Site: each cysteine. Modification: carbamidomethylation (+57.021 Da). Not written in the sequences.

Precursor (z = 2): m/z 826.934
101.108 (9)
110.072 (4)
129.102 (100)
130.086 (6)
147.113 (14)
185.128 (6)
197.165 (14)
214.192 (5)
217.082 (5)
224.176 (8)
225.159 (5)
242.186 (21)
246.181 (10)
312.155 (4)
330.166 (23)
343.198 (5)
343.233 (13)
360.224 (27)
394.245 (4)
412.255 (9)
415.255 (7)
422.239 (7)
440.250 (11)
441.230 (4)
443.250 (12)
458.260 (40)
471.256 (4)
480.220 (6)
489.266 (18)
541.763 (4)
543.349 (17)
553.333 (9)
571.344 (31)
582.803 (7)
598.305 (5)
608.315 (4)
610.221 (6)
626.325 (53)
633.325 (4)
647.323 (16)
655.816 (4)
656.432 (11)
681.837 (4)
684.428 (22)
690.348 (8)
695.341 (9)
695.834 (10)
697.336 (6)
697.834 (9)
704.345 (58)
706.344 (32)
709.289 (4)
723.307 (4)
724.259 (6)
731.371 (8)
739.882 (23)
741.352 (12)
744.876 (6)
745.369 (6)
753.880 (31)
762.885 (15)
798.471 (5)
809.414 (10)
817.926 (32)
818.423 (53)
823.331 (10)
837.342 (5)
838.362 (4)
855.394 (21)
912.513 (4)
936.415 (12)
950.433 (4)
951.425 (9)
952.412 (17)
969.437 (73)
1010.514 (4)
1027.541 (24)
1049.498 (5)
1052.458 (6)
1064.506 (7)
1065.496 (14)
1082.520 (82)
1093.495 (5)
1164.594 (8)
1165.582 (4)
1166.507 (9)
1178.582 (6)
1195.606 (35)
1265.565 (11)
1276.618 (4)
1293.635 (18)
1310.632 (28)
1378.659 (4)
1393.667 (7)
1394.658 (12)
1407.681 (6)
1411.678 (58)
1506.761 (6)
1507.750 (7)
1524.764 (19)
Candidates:
1. KLTDIINNDHENVK (99%)
Mods: none; Elemental formula: C70H117N21O25; From protein: Glycerol-3-phosphate dehydrogenase 1-like protein (GPD1L, Q8N335); Protein positions: 51-64; Measured neutral mass: 1651.853 Da
Fragment assignments: 101.108 = a1; 110.072 = immonium H; 129.102 = y1-H2O; 130.086 = y1-NH3; 147.113 = y1; 214.192 = a2; 217.082 = internal TD; 224.176 = b2-H2O; 225.159 = b2-NH3; 242.186 = b2; 246.181 = y2; 312.155 = internal LTD-H2O; 330.166 = internal LTD; 343.198 = y3-NH3; 343.233 = b3; 360.224 = y3; 440.250 = b4-H2O; 441.230 = b4-NH3; 443.250 = internal LTDI; 458.260 = b4; 471.256 = y4-H2O; 480.220 = internal HENV; 489.266 = y4; 541.763 = y9^2; 543.349 = a5; 553.333 = b5-H2O; 571.344 = b5; 582.803 = b10^2; 598.305 = y10^2; 608.315 = y5-H2O; 626.325 = y5; 647.323 = b11^2; 655.816 = y11^2; 656.432 = a6; 684.428 = b6; 695.341 = b12-H2O^2; 695.834 = b12-NH3^2; 697.336 = y12-H2O^2; 697.834 = y12-NH3^2; 704.345 = b12^2; 706.344 = y12^2; 741.352 = y6; 744.876 = b13-H2O^2; 745.369 = b13-NH3^2; 753.880 = b13^2; 762.885 = y13^2; 798.471 = b7; 817.926 = parent-H2O^2; 818.423 = parent-NH3^2; 838.362 = y7-NH3; 855.394 = y7; 912.513 = b8; 951.425 = y8-H2O; 952.412 = y8-NH3; 969.437 = y8; 1010.514 = b9-NH3; 1027.541 = b9; 1064.506 = y9-H2O; 1065.496 = y9-NH3; 1082.520 = y9; 1164.594 = b10; 1178.582 = y10-NH3; 1195.606 = y10; 1276.618 = b11-NH3; 1293.635 = b11; 1310.632 = y11; 1393.667 = y12-H2O; 1394.658 = y12-NH3; 1407.681 = b12; 1411.678 = y12; 1506.761 = b13; 1524.764 = y13

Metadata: This sample is of Homo sapiens origin. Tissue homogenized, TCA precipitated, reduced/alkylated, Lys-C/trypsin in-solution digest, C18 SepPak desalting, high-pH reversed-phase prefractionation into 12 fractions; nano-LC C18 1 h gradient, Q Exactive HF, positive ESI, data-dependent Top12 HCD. Recorded for this sample: material: right atrium biopsy; clinical group: mitral valve regurgitation; fraction: 6. The protease used was trypsin. Fragmentation: HCD.